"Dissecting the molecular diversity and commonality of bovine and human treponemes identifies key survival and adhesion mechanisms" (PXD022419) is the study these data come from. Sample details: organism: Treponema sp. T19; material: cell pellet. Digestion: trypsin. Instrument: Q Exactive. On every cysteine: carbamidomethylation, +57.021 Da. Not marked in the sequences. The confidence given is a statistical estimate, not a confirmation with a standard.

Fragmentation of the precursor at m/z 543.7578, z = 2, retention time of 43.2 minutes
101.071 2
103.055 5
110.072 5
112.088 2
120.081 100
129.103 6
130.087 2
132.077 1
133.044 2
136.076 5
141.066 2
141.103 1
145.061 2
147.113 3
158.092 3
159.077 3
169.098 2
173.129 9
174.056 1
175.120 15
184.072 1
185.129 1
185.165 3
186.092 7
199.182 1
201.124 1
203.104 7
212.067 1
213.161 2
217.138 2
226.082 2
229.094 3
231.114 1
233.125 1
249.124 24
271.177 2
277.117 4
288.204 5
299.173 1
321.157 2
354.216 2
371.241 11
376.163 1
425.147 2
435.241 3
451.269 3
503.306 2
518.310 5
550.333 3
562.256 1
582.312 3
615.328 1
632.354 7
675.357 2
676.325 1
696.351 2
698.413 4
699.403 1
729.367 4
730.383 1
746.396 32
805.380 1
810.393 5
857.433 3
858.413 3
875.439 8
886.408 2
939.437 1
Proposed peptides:
1) FENNFM[Oxidation]LR (0.99)
PTMs: oxidation on M6 | Monoisotopic mass: 1085.4964 Da | Intensity explained: 66% | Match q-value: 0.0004 | Protein: Lipoprotein (HMPREF9195_00144, A0AA87TG13) | Protein positions: 46-53 | Observed mass: 1085.501 Da | Order not fixed by the main ion series: none
Peaks accounted for:
ion	m/z
y1	175.120
y2	288.204
y3	435.241
y4	582.312
y5	696.351
y6	810.393
y7	939.437
b2	277.117
y1-17	158.092
y2-17	271.177
y3-64	371.241
y4-64	518.310
y5-64	632.354
y6-64	746.396
y7-64	875.439
a2	249.124
int NN	229.094
int NNF	376.163
imm(R-17)	112.088
imm(F)	120.081